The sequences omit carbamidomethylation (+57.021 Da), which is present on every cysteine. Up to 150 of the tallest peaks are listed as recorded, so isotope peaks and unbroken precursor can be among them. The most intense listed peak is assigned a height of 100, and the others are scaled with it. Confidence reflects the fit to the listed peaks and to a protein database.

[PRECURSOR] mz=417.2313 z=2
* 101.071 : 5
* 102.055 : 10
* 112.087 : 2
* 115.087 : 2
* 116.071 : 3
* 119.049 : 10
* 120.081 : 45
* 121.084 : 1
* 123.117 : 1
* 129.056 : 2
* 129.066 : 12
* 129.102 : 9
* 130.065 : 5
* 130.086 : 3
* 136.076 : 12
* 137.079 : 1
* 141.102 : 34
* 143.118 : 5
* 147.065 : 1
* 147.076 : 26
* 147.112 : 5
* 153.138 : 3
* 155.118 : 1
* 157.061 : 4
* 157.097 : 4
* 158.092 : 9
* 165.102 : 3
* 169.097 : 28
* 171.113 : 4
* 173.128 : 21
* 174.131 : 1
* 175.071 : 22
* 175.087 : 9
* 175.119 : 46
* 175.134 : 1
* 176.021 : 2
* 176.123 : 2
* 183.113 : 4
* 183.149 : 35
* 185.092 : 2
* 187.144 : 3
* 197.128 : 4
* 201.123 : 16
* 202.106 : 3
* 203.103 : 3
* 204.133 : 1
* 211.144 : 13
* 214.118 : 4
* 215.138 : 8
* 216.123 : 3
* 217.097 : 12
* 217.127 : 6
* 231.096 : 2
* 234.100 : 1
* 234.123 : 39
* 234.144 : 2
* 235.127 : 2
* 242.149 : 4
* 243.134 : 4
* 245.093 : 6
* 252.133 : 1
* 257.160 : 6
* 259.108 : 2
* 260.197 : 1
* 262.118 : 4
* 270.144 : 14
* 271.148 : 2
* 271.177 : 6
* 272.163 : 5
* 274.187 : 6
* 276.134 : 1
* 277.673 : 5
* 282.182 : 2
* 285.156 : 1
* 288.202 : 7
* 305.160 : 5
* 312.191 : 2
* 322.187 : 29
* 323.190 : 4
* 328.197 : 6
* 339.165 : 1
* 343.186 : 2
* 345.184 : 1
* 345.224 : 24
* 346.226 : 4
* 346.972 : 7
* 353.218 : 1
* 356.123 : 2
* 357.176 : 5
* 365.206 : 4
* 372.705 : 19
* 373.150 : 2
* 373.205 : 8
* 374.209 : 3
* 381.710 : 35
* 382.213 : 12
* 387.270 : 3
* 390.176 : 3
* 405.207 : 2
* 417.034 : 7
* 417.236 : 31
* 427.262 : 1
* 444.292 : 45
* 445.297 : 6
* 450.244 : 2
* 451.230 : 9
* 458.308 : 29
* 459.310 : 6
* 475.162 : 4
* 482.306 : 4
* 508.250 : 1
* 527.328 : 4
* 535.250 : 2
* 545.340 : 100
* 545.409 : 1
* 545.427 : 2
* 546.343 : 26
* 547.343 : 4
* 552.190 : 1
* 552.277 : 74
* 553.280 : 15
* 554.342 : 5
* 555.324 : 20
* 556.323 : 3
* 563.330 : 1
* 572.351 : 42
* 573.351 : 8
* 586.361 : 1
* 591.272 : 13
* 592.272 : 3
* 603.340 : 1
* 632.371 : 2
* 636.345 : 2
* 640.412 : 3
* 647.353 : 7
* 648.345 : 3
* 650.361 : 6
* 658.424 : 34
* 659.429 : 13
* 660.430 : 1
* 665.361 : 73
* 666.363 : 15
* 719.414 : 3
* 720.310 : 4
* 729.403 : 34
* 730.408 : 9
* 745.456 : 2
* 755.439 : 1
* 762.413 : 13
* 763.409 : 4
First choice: APLTEFR (0.98)
Formula: C38H60N10O11
Mass error: +4.5 ppm
Backbone bonds with an ion: 6 of 6
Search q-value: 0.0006
From protein: Threonine/serine exporter-like N-terminal domain-containing protein (DDB_G0284135, Q54Q20)
Protein positions: 10-16
Taxon: Dictyostelium discoideum
Observed mass: 832.448 Da
Order taken from the database: none
Ion assignments: imm(E) = 102.055; imm(R-NH3) = 112.087; imm(F) = 120.081; imm(F) isotope = 121.084; a2 = 141.102; y1-NH3 = 158.092; b2 = 169.097; y1 = 175.119; y1 isotope = 176.123; b3 = 282.182; y2-NH3 = 305.160; PLT internal = 312.191; y2 = 322.187; y2 isotope = 323.190; y6-H2O++ = 372.705; y6-H2O++ isotope = 373.205; y6++ = 381.710; y6++ isotope = 382.213; y3 = 451.230; y4-NH3 = 535.250; y4 = 552.277; y4 isotope = 553.280; y5-H2O = 647.353; y5 = 665.361; y5 isotope = 666.363; y6 = 762.413; y6 isotope = 763.409
Likely interfering peptide: NFQGVLR (2+), giving b2 = 262.118; y2 = 288.202; y3 = 387.270; b3 = 390.176; y4 = 444.292; y5 = 572.351

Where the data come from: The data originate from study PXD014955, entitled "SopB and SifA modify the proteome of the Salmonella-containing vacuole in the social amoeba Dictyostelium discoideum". The study covers Dictyostelium discoideum and Salmonella enterica subsp. enterica serovar Typhimurium str. 14028S. Recorded for this sample: fraction: gel slice 1. Protease: trypsin. Spectra were acquired by HCD fragmentation; the instrument was Q Exactive.